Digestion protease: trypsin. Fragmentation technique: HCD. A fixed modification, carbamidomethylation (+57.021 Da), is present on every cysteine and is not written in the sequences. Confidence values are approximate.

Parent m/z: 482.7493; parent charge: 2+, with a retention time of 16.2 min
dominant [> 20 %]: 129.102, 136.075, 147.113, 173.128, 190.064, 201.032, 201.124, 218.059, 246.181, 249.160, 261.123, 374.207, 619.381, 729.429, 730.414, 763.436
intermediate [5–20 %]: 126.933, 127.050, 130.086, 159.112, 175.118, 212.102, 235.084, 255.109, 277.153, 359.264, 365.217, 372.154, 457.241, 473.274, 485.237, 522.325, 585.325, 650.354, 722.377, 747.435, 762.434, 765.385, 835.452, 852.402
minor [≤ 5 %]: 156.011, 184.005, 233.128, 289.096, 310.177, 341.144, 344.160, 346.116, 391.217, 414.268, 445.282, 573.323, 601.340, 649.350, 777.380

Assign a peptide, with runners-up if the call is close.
{"GCQPYLVK": "almost certain, 99%"}

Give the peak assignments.
730.414 is y6-NH3+; 619.381 is y5+; 218.059 is b2+; 129.102 is y1-H2O+; 136.075 is Imm-Y; 374.207 is internal-PYL; 147.113 is y1+; 190.064 is a2+; 261.123 is internal-PY; 249.160 is internal-YL-CO; 246.181 is y2+; 130.086 is y1-NH3+; 359.264 is y3+; 473.274 is internal-PYLV; 747.435 is y6+; 522.325 is y4+; 277.153 is internal-YL; 289.096 is internal-CQ; 346.116 is b3+; 233.128 is internal-PY-CO

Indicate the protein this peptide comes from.
Cathepsin B (CTSB, A0A2B4S2V2), residues 184 to 191.